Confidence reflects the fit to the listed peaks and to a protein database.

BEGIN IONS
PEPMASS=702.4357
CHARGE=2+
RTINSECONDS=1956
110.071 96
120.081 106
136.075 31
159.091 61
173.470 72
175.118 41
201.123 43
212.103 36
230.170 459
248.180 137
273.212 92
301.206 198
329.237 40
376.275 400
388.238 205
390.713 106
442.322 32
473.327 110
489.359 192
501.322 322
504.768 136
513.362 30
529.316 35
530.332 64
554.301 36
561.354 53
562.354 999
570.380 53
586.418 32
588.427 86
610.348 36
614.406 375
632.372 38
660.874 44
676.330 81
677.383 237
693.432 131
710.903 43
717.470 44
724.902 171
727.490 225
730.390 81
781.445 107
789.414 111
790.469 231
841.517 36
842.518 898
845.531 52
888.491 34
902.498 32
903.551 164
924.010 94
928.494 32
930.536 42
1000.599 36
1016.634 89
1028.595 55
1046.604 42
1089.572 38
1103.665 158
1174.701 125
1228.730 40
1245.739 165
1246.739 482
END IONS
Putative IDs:
1. (tmt)-ASLLLDWK(tmt) (prob. 99%)
Chemical formula: C61[13C]8H112N12[15N]2O16
Theoretical neutral mass: 1402.8590 Da
Mass error: -1.5 ppm
Matched intensity: 62%
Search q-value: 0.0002
Protein match: sterol 22-desaturase (CTHT_0029760, G0S8G1)
Residues: 502-509
Observed mass: 1402.857 Da
Ion assignments: 159.091 -> immonium W | 201.123 -> internal SL | 230.170 -> tag ion | 273.212 -> a1 | 301.206 -> b1 | 376.275 -> y1 | 388.238 -> b2 | 473.327 -> a3 | 501.322 -> b3 | 562.354 -> y2 | 614.406 -> b4 | 677.383 -> y3 | 693.432 -> precursor-H2O++ | 727.490 -> b5 | 790.469 -> y4 | 842.518 -> b6 | 903.551 -> y5 | 1000.599 -> a7 | 1016.634 -> y6 | 1028.595 -> b7 | 1103.665 -> y7

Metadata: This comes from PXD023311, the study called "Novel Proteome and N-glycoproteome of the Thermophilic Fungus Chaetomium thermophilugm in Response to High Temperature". The origin of the sample is Thermochaetoides thermophila. Sample conditions: strain: CGMCC 3.17990; material: mycelium; medium: CCM medium; time: 3 days growth; temperature: 30, 50 and 55 °C mixed in one TMT set; fraction: 3. Proteolysis was carried out with trypsin. Mass spectrometer Q Exactive Plus, fragmentation HCD.